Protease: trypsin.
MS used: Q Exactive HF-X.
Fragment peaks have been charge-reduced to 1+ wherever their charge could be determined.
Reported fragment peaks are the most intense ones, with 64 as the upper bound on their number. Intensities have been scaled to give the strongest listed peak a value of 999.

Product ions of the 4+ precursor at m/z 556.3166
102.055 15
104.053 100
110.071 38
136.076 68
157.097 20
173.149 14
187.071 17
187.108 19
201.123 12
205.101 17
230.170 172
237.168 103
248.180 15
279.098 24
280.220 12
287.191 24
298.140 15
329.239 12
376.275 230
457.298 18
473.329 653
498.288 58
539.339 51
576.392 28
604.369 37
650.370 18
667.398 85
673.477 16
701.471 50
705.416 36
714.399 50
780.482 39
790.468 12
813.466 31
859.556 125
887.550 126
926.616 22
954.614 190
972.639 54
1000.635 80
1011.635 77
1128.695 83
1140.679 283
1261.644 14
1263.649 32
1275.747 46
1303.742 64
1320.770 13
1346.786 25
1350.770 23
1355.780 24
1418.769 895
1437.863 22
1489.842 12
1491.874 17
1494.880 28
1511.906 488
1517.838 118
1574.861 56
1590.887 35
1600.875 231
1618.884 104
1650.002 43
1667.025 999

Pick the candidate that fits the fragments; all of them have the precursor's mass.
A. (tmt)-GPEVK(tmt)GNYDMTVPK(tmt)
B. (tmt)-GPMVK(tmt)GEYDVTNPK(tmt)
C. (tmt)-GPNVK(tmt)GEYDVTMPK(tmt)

It's C: (tmt)-GPNVK(tmt)GEYDVTMPK(tmt). Count of matched b and y ions: 7 for A, 4 for B and 14 for C.

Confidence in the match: high, 99%
Matched peaks: y1 376.275; y2 473.329; y2^2 237.168; y3 604.369; y4 705.416; b1 287.191; b3 498.288; b5 954.614; b6 1011.635; b7 1140.679; b8 1303.742; b9 1418.769; b10 1517.838; b11 1618.884; b11-H2O 1600.875; a5 926.616; a8 1275.747; a10 1489.842; a11 1590.887; int GE 187.071; int VT 201.123; int YD 279.098; E immonium 102.055; M immonium 104.053; Y immonium 136.076; intact tag 230.170